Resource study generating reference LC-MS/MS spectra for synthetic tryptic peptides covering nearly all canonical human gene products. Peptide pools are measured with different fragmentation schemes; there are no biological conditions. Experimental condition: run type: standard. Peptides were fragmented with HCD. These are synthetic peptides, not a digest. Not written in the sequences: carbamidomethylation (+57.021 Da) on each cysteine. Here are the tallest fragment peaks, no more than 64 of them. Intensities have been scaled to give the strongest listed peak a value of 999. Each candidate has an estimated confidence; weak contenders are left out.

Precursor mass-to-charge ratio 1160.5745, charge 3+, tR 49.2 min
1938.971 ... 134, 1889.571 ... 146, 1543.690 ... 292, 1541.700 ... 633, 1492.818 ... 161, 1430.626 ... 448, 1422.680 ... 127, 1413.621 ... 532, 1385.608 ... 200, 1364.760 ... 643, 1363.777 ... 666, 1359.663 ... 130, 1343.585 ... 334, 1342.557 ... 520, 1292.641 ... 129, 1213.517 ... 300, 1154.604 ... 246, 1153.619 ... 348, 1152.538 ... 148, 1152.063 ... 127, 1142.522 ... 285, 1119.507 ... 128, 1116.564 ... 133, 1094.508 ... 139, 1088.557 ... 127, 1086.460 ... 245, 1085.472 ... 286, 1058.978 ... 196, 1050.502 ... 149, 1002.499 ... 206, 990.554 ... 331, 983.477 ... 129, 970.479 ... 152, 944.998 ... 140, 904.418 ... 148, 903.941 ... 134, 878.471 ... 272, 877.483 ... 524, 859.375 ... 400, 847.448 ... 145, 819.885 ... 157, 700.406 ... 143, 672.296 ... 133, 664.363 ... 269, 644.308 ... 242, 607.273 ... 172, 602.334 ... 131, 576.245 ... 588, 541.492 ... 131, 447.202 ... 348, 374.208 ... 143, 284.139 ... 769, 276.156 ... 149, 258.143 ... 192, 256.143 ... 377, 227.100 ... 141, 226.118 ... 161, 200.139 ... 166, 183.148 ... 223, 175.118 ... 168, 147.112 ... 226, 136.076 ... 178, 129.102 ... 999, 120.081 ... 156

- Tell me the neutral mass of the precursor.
  It comes to 3478.702 Da, via (m/z − 1.00728) × 3.

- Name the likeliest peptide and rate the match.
  SPCQRETPEGAEAKPWYEPIYLGGVFQLEK
Confidence: very strong, 99%

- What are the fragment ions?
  [(120.081, "immonium F"), (129.102, "y(1)-H2O+"), (136.076, "immonium Y"), (147.112, "y(1)+"), (258.143, "y(2)-H2O+"), (276.156, "y(2)+"), (374.208, "int. PIY"), (447.202, "int. PWY"), (576.245, "int. PWYE"), (607.273, "b(11)++"), (664.363, "y(5)+"), (819.885, "b(15)++"), (859.375, "b(7)+"), (877.483, "y(8)+"), (904.418, "b(16)-NH3++"), (990.554, "y(9)+"), (1058.978, "b(18)++"), (1085.472, "b(9)+"), (1153.619, "y(10)+"), (1213.517, "b(11)+"), (1342.557, "b(12)+"), (1363.777, "y(12)+"), (1385.608, "a(13)+"), (1413.621, "b(13)+"), (1492.818, "y(13)+"), (1541.700, "b(14)+"), (1938.971, "y(16)+")]

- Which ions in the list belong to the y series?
  y1, y2, y5, y8, y9, y10, y12, y13 and y16.

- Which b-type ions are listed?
  b7, b9, b11, b12, b13, b14, b15 and b18.

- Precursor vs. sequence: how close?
  m/z (calc) = 1160.5695; error = +4.3 ppm.

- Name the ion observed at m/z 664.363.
  m/z 664.363 represents y(5)+, namely the last 5 residues (FQLEK), charge 1+.